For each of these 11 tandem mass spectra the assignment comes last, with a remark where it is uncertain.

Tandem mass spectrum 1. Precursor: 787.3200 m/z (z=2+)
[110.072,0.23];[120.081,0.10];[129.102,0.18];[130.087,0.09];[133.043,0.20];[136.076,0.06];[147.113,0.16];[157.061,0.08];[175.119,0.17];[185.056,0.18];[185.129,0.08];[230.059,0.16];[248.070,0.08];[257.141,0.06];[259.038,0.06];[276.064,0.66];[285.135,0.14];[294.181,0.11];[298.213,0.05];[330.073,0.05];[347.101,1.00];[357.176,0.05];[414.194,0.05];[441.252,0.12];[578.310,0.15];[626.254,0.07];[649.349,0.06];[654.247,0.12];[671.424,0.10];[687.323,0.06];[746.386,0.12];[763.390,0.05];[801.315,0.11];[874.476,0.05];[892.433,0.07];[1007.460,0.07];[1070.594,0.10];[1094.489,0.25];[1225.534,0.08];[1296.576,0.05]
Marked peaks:
ion	m/z
y1 +K	147.11
y2 +F	294.18
y3 +F	441.25
y4 +H	578.31
y5 +A	649.35
y6 +N	763.39
y7 +E	892.43
y8 +D	1007.46
y9 +S	1094.49
y10 +M	1225.53
y11 +A	1296.58
b2 +C(cam)D	276.06
b3 +A	347.10
y1-H2O	129.10
y1-NH3	130.09
a1	133.04
a2	248.07
HF-CO internal	257.14
HF internal	285.14
imm. H	110.07
imm. F	120.08
Suggested sequence: C(cam)DAMSDENAHFFK picked at isotope +2
Posterior probability: 99%
Modifications: carbamidomethylation on C1; Molecular formula: C66H94N18O23S2; Cleavages seen: 11 of 12

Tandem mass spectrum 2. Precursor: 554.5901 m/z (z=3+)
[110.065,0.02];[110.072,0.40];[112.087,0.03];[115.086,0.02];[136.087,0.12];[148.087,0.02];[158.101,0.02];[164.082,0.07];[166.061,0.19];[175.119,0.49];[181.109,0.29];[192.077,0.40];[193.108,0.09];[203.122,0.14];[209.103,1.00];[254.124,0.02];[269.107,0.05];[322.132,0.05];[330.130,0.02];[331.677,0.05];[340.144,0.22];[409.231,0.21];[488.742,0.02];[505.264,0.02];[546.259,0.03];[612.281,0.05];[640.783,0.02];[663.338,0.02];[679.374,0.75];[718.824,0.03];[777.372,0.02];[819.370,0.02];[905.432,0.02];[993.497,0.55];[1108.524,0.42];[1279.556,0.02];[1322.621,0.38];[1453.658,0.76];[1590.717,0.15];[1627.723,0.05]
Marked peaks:
ion	m/z
y1 +R	175.12
y3 +PH	409.23
y5 +NR	679.37
y8 +AQN(deam)	993.50
y9 +D	1108.52
y10^2+ +D	612.28
y11 +V	1322.62
y12 +M	1453.66
y13 +H	1590.72
b2 +AH	209.10
b3 +M	340.14
y5-NH3^2+	331.68
y6-NH3	777.37
y7-NH3	905.43
y8-NH3^2+	488.74
y12-NH3^2+	718.82
b3-H2O	322.13
a2	181.11
HM internal	269.11
VDD internal	330.13
NRPH internal	505.26
imm. H	110.07
imm. R-NH3	112.09
Suggested sequence: AHMVDDAQN(deam)NRPHR
Posterior probability: 90%
Alternatives: AHMVDDAQNN(deam)RPHR [10%]
The peaks do not settle the modification site.
Modifications: deamidation on N9; Molecular formula: C66H104N26O23S; Error: -0.2 ppm; Cleavages seen: 9 of 13

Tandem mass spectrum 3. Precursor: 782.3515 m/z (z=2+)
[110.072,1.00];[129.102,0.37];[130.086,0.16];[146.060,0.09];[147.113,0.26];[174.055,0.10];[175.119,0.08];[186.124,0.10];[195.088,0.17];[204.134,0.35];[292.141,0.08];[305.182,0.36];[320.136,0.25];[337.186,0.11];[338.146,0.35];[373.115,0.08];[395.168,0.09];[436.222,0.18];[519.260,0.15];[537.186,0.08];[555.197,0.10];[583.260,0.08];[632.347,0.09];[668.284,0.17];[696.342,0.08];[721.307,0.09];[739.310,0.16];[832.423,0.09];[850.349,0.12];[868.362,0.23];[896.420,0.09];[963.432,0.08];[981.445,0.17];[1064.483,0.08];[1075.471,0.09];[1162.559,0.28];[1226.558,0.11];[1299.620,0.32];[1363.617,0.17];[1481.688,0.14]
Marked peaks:
ion	m/z
y1 +K	147.11
y2 +G	204.13
y3 +T	305.18
y4 +M	436.22
y5 +M(ox)	583.26
y6 +L	696.34
y8 +AE	896.42
y11 +GC(cam)L	1226.56
y12 +H	1363.62
b3 +EAH	338.15
b4 +G	395.17
b5 +C(cam)	555.20
b6 +L	668.28
b8 +AE	868.36
b9 +L	981.45
y1-H2O	129.10
y1-NH3	130.09
y2-H2O	186.12
y5-CH4SO	519.26
y6-CH4SO	632.35
y8-CH4SO	832.42
y11-CH4SO	1162.56
y12-CH4SO	1299.62
b3-H2O	320.14
b5-H2O	537.19
b7-H2O	721.31
b8-H2O	850.35
b9-H2O	963.43
b10-CH4SO	1064.48
HG internal	195.09
imm. H	110.07
Suggested sequence: EAHGC(cam)LAELM(ox)MTGK
Posterior probability: 95%
Modifications: carbamidomethylation on C5 and oxidation on M10; Molecular formula: C63H106N18O22S3; Error: -0.4 ppm; Cleavages seen: 11 of 13

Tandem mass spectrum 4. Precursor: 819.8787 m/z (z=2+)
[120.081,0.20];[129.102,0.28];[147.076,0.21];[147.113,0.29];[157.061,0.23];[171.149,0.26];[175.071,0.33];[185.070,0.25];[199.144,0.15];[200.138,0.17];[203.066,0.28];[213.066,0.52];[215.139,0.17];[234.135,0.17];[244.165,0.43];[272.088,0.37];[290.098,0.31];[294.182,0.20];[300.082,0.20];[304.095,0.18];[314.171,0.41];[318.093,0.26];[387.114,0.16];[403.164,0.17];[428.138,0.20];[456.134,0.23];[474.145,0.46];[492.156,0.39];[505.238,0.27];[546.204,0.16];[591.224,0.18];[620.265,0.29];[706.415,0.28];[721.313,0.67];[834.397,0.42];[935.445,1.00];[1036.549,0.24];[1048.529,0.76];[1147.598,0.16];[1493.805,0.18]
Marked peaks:
ion	m/z
y1 +K	147.11
y2 +F	294.18
y4 +D(-h2o)N	505.24
y5 +D	620.27
y6 +T	721.31
y7 +L	834.40
y8 +T	935.45
y9 +I	1048.53
y10 +V	1147.60
b2 +SS	175.07
b3 +D	290.10
b5 +SD	492.16
b6 +V	591.22
y1-H2O	129.10
b2-H2O	157.06
b3-H2O	272.09
b5-H2O	474.15
a2	147.08
SD internal	203.07
IT internal	215.14
DSD-H2O internal	300.08
DSD internal	318.09
TDD(-h2o)N internal	428.14
imm. F	120.08
Suggested sequence: SSDSDVITLTDD(-h2o)NFK
Posterior probability: 85%
Alternatives: something unlisted [15%]
Modifications: dehydration on D12; Molecular formula: C69H107N17O29; Error: +0.5 ppm; Cleavages seen: 11 of 14

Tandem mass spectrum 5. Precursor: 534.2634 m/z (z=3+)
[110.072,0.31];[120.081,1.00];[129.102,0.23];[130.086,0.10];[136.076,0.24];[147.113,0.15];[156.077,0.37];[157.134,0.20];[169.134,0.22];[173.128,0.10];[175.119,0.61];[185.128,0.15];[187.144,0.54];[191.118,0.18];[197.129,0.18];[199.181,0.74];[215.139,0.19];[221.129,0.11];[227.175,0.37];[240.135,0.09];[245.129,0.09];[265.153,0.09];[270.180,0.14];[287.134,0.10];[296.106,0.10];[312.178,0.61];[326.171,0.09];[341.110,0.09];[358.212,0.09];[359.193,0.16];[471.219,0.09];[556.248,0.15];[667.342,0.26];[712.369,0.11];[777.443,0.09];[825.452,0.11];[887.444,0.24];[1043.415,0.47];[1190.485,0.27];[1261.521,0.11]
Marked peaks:
ion	m/z
y1 +R	175.12
y2 +H	312.18
y4 +ED	556.25
y9	1043.42
y10 +F	1190.49
y11 +A	1261.52
b2 +LL	227.18
a2	199.18
LA-CO internal	157.13
LA internal	185.13
GD(-h2o)EG internal	341.11
imm. H	110.07
imm. F	120.08
Suggested sequence: LLLAFGD(-h2o)EGFEDHR
Posterior probability: 65%
Alternatives: LLLAFGDE(-h2o)GFEDHR [20%]; something unlisted [15%]
The peaks do not settle the modification site.

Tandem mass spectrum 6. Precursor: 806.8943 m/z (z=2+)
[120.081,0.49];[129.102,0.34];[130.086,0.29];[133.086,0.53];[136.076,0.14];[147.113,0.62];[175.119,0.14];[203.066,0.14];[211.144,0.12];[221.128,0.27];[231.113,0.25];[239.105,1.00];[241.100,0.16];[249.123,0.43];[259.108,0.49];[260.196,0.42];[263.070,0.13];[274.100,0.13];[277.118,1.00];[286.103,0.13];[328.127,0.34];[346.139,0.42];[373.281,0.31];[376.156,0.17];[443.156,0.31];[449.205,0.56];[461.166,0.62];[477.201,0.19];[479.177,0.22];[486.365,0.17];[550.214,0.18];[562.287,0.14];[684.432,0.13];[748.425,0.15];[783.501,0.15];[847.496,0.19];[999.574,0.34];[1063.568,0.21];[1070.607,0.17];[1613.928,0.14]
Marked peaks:
ion	m/z
y1 +K	147.11
y2 +L	260.20
y3 +L	373.28
y4 +L	486.37
y6 +M(ox)D	748.43
y7 +V	847.50
y9 +SE	1063.57
b2 +(fo)-FT	277.12
b4 +SD	479.18
b5 +A	550.21
y1-H2O	129.10
y1-NH3	130.09
y6-CH4SO	684.43
y7-CH4SO	783.50
y9-CH4SO	999.57
y10-CH4SO	1070.61
b2-H2O	259.11
b3-H2O	346.14
b4-H2O	461.17
a2	249.12
SD internal	203.07
M(ox)D internal	263.07
EVM(ox) internal	376.16
imm. F	120.08
Suggested sequence: (fo)-FTSDASEVM(ox)DLLLK
Posterior probability: 90%
Modifications: formylation on the N-terminus and oxidation on M9; Molecular formula: C70H113N15O26S; Error: +2.4 ppm; Cleavages seen: 9 of 13

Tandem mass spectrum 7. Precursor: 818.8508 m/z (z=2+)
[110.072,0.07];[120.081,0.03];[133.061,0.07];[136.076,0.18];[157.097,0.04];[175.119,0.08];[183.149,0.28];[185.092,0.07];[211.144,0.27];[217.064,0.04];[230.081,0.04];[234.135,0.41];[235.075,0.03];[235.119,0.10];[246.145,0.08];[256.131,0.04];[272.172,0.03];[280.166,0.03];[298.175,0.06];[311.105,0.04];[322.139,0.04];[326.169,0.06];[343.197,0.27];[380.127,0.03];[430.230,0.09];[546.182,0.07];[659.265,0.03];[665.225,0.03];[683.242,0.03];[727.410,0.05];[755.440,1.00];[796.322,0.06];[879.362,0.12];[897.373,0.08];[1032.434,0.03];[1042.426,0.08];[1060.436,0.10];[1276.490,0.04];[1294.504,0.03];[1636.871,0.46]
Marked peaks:
ion	m/z
y1 +N	133.06
y2 +L	246.15
y3 +P	343.20
y4 +S	430.23
b2 +HP	235.12
b5 +W(diox)DD	683.24
b6 +I	796.32
b7 +T	897.37
b8 +Y	1060.44
b10 +M(ox)S	1294.50
y3-NH3	326.17
b5-H2O	665.23
b7-H2O	879.36
b8-H2O	1042.43
b10-H2O	1276.49
SPL-H2O internal	280.17
SPL internal	298.18
PW(diox)DD internal	546.18
PW(diox)DDI internal	659.27
imm. H	110.07
imm. Y	136.08
Suggested sequence: HPW(diox)DDITYM(ox)SPLN
Posterior probability: 85%
Alternatives: something unlisted [15%]
Modifications: dioxidation on W3 and oxidation on M9; Molecular formula: C72H101N17O25S; Error: -0.3 ppm; Cleavages seen: 9 of 12

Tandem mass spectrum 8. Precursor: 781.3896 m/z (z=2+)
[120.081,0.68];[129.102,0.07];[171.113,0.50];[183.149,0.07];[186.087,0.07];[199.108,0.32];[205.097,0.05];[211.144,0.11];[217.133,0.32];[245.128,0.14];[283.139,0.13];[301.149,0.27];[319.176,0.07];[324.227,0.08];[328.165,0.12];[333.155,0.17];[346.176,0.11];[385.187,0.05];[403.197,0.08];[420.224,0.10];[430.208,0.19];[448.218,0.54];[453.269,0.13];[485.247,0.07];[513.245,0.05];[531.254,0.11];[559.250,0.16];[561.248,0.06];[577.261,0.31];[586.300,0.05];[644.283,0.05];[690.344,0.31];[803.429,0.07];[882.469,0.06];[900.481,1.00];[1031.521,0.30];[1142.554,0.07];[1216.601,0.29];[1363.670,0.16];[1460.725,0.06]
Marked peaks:
ion	m/z
y3 +D(-h2o)GK	301.15
y4 +F	448.22
y5 +E	577.26
y6 +L	690.34
y7 +L	803.43
y8 +P	900.48
y9 +M	1031.52
y11 +GQ	1216.60
y12 +F	1363.67
y13 +P	1460.73
b2 +TP	199.11
b3 +F	346.18
b4 +G	403.20
b5 +Q	531.25
y1-H2O	129.10
y3-H2O	283.14
y4-H2O	430.21
y5-H2O	559.25
y8-H2O	882.47
y10-NH3	1142.55
b3-H2O	328.17
b4-H2O	385.19
b5-H2O	513.25
b6-H2O	644.28
a2	171.11
PL-CO internal	183.15
GQ internal	186.09
FG internal	205.10
PL internal	211.14
PF-CO internal	217.13
PF internal	245.13
PLL internal	324.23
FGQ internal	333.16
PLLE internal	453.27
PFGQM internal	561.25
imm. F	120.08
Suggested sequence: TPFGQMPLLEFD(-h2o)GK
Posterior probability: 90%
Modifications: dehydration on D12; Molecular formula: C73H108N16O20S; Error: -0.0 ppm; Cleavages seen: 11 of 13

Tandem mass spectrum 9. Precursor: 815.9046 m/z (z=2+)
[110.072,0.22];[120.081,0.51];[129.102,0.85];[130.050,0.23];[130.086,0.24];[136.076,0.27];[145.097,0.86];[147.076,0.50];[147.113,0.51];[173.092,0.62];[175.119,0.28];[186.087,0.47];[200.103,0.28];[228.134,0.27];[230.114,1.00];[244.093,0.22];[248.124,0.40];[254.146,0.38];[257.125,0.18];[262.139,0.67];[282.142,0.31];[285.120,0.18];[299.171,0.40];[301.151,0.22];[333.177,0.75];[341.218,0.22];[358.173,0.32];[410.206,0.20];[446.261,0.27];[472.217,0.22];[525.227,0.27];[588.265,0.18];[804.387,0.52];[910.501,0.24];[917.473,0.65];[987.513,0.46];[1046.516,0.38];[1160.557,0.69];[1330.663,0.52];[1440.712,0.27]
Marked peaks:
ion	m/z
y1 +K	147.11
y2 +D	262.14
y3 +A	333.18
y4 +L	446.26
y7 +NN(-nh3)F	804.39
y8 +L	917.47
y9 +E	1046.52
y10 +N	1160.56
y12 +GL	1330.66
b2 +TA	173.09
b3 +Q	301.15
b4 +G	358.17
y1-H2O	129.10
y1-NH3	130.09
y13-H2O	1440.71
a2	145.10
QG internal	186.09
AQ internal	200.10
LN internal	228.13
NE internal	244.09
AQG internal	257.13
QGL internal	299.17
LNN(-nh3)F internal	472.22
imm. F	120.08
Suggested sequence: TAQGLNELNN(-nh3)FLADK
Posterior probability: 35%
Alternatives: TAQGLNELN(-nh3)NFLADK [35%]; something unlisted [30%]
The peaks do not settle the modification site.

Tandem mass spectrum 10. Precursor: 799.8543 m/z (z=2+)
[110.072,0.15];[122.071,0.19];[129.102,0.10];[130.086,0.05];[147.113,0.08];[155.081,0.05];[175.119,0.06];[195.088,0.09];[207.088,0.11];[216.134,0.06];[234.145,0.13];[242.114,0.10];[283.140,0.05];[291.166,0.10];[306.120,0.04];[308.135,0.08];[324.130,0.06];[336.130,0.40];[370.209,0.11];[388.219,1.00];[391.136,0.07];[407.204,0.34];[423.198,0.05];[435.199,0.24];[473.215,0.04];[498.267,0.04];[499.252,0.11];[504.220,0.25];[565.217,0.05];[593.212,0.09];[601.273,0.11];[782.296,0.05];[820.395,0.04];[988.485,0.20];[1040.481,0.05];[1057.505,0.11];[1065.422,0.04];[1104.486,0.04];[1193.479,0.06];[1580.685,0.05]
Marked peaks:
ion	m/z
y1 +K	147.11
y2 +S	234.15
y3 +G	291.17
y4 +P	388.22
b2 +HG	195.09
b3 +E	324.13
b4 +V	423.20
y1-H2O	129.10
y1-NH3	130.09
y2-H2O	216.13
y4-H2O	370.21
y5-H2O	498.27
y5-NH3	499.25
b3-H2O	306.12
b5-H2O	565.22
b9-H2O	1065.42
b10-H2O	1193.48
PG internal	155.08
PGS internal	242.11
PAN internal	283.14
imm. H	110.07
Suggested sequence: HGEVC(cam)PANW(diox)QPGSK
Posterior probability: 85%
Alternatives: something unlisted [15%]
Modifications: carbamidomethylation on C5 and dioxidation on W9; Molecular formula: C67H99N21O23S; Error: -0.2 ppm; Cleavages seen: 7 of 13

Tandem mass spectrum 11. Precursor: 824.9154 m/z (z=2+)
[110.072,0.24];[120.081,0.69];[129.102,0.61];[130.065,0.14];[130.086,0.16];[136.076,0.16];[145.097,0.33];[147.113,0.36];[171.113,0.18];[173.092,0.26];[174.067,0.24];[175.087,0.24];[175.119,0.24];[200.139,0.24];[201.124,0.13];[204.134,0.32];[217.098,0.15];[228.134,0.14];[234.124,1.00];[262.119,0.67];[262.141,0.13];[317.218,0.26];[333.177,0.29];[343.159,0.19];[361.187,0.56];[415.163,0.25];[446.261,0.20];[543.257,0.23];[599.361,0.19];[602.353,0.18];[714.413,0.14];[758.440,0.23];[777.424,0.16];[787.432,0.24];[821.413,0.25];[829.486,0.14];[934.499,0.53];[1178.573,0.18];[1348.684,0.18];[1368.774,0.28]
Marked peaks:
ion	m/z
y1 +K	147.11
y2 +D	262.14
y3 +A	333.18
y4 +L	446.26
y7 +NNF	821.41
y8 +L	934.50
y10 +N(deam)E	1178.57
y12 +GL	1348.68
b2 +TA	173.09
y1-H2O	129.10
y1-NH3	130.09
a2	145.10
imm. F	120.08
Suggested sequence: TAQGLN(deam)ELNNFLADK
Posterior probability: 98%
Modifications: deamidation on N6; Molecular formula: C71H113N19O26; Error: +3.5 ppm; Cleavages seen: 9 of 14; Taxon: Spodoptera frugiperda

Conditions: The study covers Spodoptera frugiperda and Trichoplusia ni. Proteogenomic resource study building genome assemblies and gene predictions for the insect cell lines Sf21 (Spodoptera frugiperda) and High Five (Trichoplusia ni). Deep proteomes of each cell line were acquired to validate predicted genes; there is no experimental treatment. The protease here was trypsin. Fragments with a clear isotope pattern were recalculated as singly charged ions.